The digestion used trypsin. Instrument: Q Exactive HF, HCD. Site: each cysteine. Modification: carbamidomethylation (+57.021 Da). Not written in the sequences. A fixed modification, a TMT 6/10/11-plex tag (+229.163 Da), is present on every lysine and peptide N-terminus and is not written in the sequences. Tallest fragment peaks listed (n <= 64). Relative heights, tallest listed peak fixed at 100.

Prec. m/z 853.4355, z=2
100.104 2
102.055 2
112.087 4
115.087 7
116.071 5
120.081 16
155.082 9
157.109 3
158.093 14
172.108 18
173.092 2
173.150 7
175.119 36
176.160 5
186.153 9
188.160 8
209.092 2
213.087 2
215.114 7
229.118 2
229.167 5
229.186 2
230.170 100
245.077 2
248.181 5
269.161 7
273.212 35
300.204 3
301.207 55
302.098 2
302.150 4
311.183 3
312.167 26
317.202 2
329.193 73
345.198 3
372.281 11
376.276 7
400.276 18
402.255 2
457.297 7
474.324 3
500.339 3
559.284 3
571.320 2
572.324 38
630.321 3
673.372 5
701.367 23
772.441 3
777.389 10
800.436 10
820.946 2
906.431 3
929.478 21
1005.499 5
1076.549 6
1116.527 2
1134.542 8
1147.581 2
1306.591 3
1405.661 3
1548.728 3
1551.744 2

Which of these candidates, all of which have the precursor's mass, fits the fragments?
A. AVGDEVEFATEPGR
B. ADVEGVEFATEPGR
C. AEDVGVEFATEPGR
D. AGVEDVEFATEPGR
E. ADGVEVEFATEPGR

A

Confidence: 99%
Annotated peaks: 102.055 imm. E, 112.087 imm. R-NH3, 120.081 imm. F, 155.082 int PG, 157.109 y1-H2O, 158.093 y1-NH3, 173.092 int AT, 175.119 y1, 215.114 y2-NH3, 229.118 int EV, 230.170 tag ion, 245.077 int DE, 273.212 a1, 301.207 b1, 302.098 int GDE, 311.183 y3-H2O, 312.167 y3-NH3, 329.193 y3, 372.281 a2, 400.276 b2, 457.297 b3, 559.284 y5, 572.324 b4, 630.321 y6, 673.372 a5, 701.367 b5, 772.441 a6, 777.389 y7, 800.436 b6, 906.431 y8, 929.478 b7, 1005.499 y9, 1076.549 b8, 1116.527 y10-H2O, 1134.542 y10, 1147.581 b9, 1306.591 y12, 1405.661 y13